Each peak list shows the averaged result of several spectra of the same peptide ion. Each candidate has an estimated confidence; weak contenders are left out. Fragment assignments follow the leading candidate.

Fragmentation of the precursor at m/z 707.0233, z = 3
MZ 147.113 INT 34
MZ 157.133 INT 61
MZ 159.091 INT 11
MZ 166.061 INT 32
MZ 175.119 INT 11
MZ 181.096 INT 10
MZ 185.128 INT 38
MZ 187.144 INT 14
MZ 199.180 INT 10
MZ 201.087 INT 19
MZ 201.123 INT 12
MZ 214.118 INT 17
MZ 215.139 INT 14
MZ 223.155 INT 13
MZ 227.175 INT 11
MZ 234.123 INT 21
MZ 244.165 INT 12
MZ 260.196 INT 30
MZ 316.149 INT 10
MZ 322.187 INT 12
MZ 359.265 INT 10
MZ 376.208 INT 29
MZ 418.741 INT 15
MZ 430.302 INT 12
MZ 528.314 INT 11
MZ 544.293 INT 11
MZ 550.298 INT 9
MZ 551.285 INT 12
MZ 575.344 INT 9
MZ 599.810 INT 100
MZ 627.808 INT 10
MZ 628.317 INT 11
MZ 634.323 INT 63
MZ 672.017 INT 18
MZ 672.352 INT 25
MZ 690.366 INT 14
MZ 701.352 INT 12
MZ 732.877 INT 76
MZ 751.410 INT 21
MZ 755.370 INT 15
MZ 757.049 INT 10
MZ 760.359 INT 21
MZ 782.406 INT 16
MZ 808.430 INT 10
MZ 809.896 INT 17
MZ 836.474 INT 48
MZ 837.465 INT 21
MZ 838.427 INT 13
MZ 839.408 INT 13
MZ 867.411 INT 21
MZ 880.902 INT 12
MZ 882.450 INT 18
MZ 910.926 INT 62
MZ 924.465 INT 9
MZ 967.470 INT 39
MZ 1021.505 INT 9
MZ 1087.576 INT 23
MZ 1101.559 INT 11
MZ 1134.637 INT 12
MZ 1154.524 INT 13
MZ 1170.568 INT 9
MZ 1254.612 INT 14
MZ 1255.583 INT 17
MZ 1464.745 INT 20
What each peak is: y1 +K = 147.113, y2 +L = 260.196, y3 +V = 359.265, y5 +TD = 575.344, y6 +D = 690.366, y8 +SF = 924.465, y10 +DD = 1154.524, y11 +T = 1255.583, b6 = 751.410, b6 2+ = 376.208, b15 2+ = 880.902, y6-H2O = 672.352, precursor-NH3 3+ = 701.352, int TDV = 316.149
Leading candidate: SDKIIH(+57.02)LTDDSFDTDVLK
Match confidence: 50%
Other possibilities: SDK(+57.02)IIHLTDDSFDTDVLK [25%]; SD(+57.02)KIIHLTDDSFDTDVLK [15%]; (+57.02)-SDKIIHLTDDSFDTDVLK [10%]
These differ only in where the modification sits.
Source protein: Thioredoxin 1 (trxA, P0AA25)
Location: 2-19

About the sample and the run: Sampled organism(s): Escherichia coli. For these spectra the fragmentation method was HCD.